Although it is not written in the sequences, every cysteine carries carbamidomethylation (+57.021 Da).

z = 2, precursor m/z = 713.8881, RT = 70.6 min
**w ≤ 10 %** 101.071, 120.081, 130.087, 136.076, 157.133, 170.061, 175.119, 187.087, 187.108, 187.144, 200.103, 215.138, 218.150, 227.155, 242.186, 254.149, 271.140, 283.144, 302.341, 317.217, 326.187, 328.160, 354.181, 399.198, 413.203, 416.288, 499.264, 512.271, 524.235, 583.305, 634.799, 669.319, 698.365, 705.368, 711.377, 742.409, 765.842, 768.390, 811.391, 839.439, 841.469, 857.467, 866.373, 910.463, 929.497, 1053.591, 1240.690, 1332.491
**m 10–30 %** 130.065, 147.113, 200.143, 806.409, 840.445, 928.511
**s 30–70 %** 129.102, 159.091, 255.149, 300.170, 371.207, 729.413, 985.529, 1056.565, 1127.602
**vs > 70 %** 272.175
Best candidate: WLAAGAQPTDVVAK
Posterior probability: 99%
PTMs: none | Formula: C65H103N17O19 | Calculated monoisotopic mass: 1425.7616 Da | Mass error: +0.0 ppm | Matched intensity: 72% | Bonds covered: 11 of 13 | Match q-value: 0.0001
Identified fragments:
147.113: y1 +K
218.150: y2 +A
317.217: y3 +V
416.288: y4 +V
729.413: y7 +PTD
857.467: y8 +Q
928.511: y9 +A
985.529: y10 +G
1056.565: y11 +A
1127.602: y12 +A
1240.690: y13 +L
300.170: b2 +WL
371.207: b3 +A
499.264: b5 +AG
698.365: b7 +AQ
129.102: y1-H2O
130.087: y1-NH3
840.445: y8-NH3
272.175: a2
705.368: precursor-NH3++
200.103: int AQ
271.140: int AAGA
328.160: int AGAQ
413.203: int PTDV
512.271: int PTDVV
583.305: int PTDVVA
101.071: immonium Q
159.091: immonium W

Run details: Digestion was done with trypsin.